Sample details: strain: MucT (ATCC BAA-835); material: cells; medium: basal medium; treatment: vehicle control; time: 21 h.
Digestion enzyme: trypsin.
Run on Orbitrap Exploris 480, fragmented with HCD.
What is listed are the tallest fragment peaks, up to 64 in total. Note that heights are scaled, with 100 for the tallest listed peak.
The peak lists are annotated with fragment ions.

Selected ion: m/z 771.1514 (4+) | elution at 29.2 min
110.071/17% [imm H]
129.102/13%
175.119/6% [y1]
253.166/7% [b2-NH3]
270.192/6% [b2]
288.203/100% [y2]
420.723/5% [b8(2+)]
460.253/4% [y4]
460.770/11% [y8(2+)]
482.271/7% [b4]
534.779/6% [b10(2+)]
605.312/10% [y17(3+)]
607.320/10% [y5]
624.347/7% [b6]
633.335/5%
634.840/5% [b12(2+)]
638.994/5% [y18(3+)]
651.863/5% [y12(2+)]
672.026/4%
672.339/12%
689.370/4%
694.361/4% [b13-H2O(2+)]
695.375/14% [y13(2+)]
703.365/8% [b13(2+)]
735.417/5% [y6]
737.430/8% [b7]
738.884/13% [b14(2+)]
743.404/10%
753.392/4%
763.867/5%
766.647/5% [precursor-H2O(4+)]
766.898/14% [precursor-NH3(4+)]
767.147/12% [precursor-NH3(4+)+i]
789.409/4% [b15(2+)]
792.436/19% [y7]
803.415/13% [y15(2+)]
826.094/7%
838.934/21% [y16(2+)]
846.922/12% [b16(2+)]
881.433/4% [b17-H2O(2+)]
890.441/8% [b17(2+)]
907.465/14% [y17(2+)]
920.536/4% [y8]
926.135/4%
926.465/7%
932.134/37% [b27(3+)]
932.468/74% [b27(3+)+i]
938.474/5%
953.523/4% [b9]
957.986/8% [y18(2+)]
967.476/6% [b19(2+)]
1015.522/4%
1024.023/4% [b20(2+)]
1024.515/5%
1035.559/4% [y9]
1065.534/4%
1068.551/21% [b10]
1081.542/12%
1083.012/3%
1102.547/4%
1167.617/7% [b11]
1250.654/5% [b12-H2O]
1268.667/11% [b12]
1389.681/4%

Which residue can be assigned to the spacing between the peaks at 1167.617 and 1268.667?
The distance between the peaks is 101.050, which fits the residue mass of threonine (T), 101.048.

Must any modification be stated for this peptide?
No, none.

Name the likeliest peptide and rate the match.
LRPDAAICIDVTHATDSPGLDKGKFGDIR
Reliability: 0.99

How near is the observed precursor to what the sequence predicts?
m/z (calc) = 771.1501; error = +1.7 ppm.

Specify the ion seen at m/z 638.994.
Ion y18(3+) is the peak at m/z 638.994: the last 18 residues (THATDSPGLDKGKFGDIR), charge 3+.